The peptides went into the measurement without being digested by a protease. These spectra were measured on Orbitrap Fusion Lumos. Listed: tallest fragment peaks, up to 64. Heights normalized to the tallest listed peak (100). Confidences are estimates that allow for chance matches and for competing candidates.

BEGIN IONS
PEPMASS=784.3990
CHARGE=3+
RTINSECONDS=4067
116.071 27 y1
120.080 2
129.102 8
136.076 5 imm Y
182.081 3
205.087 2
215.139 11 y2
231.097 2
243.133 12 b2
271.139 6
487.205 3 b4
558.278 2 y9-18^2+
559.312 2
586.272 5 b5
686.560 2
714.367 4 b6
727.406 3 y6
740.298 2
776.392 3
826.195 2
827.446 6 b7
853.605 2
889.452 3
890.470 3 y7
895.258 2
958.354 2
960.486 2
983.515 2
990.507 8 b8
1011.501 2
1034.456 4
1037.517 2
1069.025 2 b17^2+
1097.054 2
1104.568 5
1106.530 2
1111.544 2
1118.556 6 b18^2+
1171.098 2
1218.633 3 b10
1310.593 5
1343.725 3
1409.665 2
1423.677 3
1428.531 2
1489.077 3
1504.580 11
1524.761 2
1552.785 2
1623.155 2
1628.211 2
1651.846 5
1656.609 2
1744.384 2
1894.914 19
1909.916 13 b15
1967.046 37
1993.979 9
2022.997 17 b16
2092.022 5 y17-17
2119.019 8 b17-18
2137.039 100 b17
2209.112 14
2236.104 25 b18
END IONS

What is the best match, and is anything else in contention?
LEEDVKIYLDENYERINVP (0.99)

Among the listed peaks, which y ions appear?
y1, y2, y6 and y7.